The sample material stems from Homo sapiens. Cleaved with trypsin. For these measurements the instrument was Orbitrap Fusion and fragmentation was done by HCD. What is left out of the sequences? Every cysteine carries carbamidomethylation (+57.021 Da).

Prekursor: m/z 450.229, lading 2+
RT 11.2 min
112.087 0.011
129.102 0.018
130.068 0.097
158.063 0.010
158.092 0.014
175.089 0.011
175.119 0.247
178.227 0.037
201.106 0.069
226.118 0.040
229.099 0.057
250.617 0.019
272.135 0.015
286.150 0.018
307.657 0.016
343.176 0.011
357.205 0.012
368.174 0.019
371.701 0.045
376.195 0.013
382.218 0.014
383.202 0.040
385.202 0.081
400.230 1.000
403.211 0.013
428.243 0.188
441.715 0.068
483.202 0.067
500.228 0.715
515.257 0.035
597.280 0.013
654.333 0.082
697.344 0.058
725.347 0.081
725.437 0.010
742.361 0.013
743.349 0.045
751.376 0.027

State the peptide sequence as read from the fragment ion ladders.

The 2+ precursor ion, m/z 450.229, has neutral mass 898.443 Da.

From a start of water plus a proton (19.018), the y ions read from the C-terminal end:
y1 175.119: +156.101 = R
y3 400.230: +225.111 = a gap consistent with P + Q
y4 515.257: +115.027 = D
How far from the last y ion to MH+? 384.19 = a gap of unknown composition

b series from the N-terminal end, starting value H+ (1.007):
b1 158.063: +157.056 = M with the terminal +26.02
b2 229.099: +71.036 = A
b3 385.202: +156.103 = R
b4 500.228: +115.026 = D
b5 597.280: +97.052 = P
Step from the final b ion to the whole peptide (MH+ - H2O): 284.16 = a gap consistent with Q + R

Between the cleavages of b 597.280 and y 175.119, by the precursor mass: 128.06 = Q

The peptide (+26.02)-MARDPQR is the match, with a theoretical mass of 898.444 Da.

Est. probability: 0.90
Ion assignments: 175.12 -> y1, 400.23 -> y3, 515.26 -> y4, 371.70 -> y6²⁺, 158.06 -> b1, 229.10 -> b2, 385.20 -> b3, 500.23 -> b4, 250.62 -> b4²⁺, 597.28 -> b5, 158.09 -> y1-NH3, 286.15 -> y2-NH3, 382.22 -> y3-H2O, 383.20 -> y3-NH3, 654.33 -> y5-NH3, 368.17 -> b3-NH3, 483.20 -> b4-NH3, 130.07 -> a1, 201.11 -> a2, 357.21 -> a3, 441.72 -> parent-NH3²⁺, 226.12 -> internal PQ, 272.14 -> internal RD, 112.09 -> imm(R-NH3)